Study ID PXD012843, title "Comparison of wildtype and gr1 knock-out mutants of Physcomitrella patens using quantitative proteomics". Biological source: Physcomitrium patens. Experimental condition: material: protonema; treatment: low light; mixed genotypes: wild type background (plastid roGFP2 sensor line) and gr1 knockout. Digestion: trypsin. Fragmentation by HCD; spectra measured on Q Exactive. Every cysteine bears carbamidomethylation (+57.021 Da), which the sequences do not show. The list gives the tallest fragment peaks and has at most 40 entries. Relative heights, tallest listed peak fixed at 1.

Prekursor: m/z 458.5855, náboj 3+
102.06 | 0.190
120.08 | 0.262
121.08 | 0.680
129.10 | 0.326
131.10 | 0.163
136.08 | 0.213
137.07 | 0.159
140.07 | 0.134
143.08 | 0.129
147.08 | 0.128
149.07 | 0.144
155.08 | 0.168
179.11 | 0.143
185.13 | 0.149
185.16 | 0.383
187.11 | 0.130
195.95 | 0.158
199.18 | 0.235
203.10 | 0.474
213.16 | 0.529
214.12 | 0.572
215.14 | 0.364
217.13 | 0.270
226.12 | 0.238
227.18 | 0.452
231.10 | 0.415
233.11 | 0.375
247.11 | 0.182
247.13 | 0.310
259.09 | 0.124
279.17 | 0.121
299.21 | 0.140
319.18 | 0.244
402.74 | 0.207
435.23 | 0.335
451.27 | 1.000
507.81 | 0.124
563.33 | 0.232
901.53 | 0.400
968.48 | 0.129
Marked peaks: y8++ 451.27; a2+ 203.10; b2+ 231.10; y8+ 901.53; y3+ 435.23; int PGA 226.12; y4+ 563.33; Y immonium 136.08; y7++ 402.74; E immonium 102.06; y9++ 507.81
Peptide: TEEIPGALKPYR
How sure: 99%
Mods: none
Chemical formula: C62H100N16O19
Mass error: -0.3 ppm
Bonds covered: 6 of 11
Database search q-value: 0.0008
Observed mass: 1372.735 Da